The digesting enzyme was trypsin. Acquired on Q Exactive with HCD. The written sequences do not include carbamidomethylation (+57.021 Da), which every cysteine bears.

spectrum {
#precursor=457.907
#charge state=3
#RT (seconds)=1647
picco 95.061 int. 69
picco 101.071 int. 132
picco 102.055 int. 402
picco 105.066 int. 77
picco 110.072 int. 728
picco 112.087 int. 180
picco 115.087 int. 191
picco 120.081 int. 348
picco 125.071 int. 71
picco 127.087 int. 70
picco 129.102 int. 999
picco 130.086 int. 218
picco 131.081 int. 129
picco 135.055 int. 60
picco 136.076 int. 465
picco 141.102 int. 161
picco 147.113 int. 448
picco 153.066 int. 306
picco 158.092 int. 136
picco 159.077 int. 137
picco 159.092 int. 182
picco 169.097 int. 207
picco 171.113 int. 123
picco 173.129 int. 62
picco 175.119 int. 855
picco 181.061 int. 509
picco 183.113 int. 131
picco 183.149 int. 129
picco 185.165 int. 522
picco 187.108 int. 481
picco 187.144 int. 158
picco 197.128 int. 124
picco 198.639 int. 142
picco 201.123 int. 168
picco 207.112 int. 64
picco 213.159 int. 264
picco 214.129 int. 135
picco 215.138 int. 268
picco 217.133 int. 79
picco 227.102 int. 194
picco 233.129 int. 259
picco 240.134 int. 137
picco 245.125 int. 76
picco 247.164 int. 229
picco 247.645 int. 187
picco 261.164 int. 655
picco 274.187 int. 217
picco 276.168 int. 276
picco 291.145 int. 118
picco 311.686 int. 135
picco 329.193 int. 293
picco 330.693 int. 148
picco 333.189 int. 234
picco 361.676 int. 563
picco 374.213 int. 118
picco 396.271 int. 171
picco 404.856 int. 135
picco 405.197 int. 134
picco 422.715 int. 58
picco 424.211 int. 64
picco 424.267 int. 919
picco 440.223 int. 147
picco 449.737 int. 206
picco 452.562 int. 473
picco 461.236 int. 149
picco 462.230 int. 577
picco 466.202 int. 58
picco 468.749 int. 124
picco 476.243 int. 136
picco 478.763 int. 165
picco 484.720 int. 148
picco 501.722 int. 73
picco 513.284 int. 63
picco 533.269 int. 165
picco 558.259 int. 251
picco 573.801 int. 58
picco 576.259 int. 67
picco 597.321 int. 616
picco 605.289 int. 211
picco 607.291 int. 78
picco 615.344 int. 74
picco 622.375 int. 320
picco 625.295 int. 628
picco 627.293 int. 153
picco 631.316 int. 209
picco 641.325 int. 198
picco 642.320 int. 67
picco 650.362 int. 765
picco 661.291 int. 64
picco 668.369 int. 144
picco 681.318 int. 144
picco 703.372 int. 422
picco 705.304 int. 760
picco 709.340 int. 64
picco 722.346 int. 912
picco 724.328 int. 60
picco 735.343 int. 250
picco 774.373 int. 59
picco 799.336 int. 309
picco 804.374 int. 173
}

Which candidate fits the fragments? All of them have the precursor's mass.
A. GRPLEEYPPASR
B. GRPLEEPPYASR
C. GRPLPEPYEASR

Which one? C, GRPLPEPYEASR. How many b and y ions does each candidate match? 4 for A, 4 for B and 11 for C.

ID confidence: secure
Fragment assignments: 175.119 y1, 333.189 y3, 462.230 y4, 625.295 y5, 722.346 y6, 361.676 y6 2+, 214.129 b2, 424.267 b4, 261.164 b5 2+, 650.362 b6, 374.213 b7 2+, 158.092 y1-NH3, 245.125 y2-NH3, 396.271 a4, 102.055 imm. E, 112.087 imm. R-NH3, 136.076 imm. Y